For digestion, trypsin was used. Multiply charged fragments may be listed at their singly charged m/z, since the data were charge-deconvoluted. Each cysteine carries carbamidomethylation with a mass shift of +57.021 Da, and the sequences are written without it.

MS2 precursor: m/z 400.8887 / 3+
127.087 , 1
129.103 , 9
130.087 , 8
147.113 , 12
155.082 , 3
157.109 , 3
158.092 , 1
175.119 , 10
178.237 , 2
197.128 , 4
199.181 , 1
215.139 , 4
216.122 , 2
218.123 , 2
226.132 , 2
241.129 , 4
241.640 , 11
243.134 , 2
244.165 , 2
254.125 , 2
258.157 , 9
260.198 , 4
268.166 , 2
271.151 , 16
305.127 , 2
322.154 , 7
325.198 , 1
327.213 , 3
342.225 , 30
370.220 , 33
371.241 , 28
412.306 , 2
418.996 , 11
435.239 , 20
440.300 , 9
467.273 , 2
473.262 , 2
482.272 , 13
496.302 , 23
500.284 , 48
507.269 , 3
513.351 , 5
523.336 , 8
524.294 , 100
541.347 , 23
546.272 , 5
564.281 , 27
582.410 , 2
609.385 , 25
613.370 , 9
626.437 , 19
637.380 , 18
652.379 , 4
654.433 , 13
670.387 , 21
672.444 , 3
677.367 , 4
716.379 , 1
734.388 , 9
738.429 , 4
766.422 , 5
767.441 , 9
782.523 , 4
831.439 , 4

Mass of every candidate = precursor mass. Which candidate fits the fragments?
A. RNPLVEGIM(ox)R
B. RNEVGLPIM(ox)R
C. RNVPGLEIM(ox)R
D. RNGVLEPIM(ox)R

It is C, RNVPGLEIM(ox)R. Matching b and y ions: 6 for A, 6 for B, 14 for C and 6 for D.

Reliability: 99%
Identified fragments: y1 (175.119), y2 (322.154), y3 (435.239), y3 2+ (218.123), y4 (564.281), y5 (677.367), y6 (734.388), y7 (831.439), b2 (271.151), b3 (370.220), b4 (467.273), b5 (524.294), b6 (637.380), b7 (766.422), y1-H2O (157.109), y1-NH3 (158.092), y2-CH4SO (258.157), y2-NH3 (305.127), y3-CH4SO (371.241), y4-CH4SO (500.284), y4-H2O (546.272), y5-CH4SO (613.370), y6-CH4SO (670.387), y6-H2O (716.379), y7-CH4SO (767.441), b2-NH3 (254.125), b5-NH3 (507.269), a3 (342.225), a5 (496.302), a6 (609.385), a7 (738.429), internal-PG-CO (127.087), internal-PG (155.082), internal-VP (197.128), internal-LE-CO (215.139), internal-LE (243.134), internal-PGL (268.166)